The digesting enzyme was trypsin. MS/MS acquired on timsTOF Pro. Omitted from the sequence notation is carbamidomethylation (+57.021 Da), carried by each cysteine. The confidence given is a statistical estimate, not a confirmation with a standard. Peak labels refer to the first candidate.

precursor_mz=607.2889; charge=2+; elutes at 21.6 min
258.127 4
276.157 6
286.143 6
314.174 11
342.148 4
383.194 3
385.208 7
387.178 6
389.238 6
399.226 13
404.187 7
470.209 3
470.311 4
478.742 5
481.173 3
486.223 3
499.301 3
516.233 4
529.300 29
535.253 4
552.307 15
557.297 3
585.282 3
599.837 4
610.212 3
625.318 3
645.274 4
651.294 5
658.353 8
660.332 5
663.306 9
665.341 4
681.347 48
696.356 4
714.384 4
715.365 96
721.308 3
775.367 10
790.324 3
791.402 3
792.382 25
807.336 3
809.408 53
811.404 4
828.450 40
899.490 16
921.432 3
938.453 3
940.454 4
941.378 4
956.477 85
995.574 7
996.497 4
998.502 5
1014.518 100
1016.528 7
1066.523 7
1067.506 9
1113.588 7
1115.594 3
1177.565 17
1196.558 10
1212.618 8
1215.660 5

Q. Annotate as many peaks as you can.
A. y2 = 276.157, y3 = 389.238, y4 = 552.307, y5 = 681.347, y6 = 809.408, y7 = 956.477, y7++ = 478.742, y6-H2O = 791.402, y6-NH3 = 792.382, y8-H2O = 1066.523, y8-NH3 = 1067.506, b6-H2O = 807.336

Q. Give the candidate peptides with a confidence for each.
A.
1. EQFQEYLEK 0.99
Probable second peptide in the scan: VVDALGQPIDGK (2+), giving b3 = 314.174, b4 = 385.208, y5 = 529.300, y7 = 714.384